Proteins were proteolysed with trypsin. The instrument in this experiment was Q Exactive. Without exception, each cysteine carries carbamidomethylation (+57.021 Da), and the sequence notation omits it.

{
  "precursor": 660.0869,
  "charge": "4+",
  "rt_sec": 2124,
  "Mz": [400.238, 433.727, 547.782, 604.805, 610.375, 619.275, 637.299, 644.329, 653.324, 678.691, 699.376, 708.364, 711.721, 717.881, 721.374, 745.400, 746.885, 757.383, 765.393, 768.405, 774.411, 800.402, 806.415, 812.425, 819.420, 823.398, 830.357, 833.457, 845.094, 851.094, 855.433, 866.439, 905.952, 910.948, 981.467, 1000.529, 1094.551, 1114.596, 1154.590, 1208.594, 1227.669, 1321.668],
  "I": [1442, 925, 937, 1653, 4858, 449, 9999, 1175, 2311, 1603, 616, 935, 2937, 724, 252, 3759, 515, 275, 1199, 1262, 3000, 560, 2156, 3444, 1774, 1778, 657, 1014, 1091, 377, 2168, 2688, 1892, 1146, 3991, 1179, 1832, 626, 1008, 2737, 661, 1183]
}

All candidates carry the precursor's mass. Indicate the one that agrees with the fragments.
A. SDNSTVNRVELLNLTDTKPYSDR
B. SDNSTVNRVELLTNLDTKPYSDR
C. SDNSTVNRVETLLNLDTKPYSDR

Select C (SDNSTVNRVETLLNLDTKPYSDR). Compare the matched b and y ions: 11 for A, 15 for B and 17 for C.

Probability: 0.99
Fragment assignments: 637.299 [y5], 765.393 [y6], 866.439 [y7], 433.727 [y7^2+], 981.467 [y8], 1094.551 [y9], 547.782 [y9^2+], 1208.594 [y10], 604.805 [y10^2+], 1321.668 [y11], 717.881 [y12^2+], 768.405 [y13^2+], 678.691 [y17^3+], 711.721 [y18^3+], 745.400 [y19^3+], 774.411 [y20^3+], 812.425 [y21^3+], 619.275 [y5-18]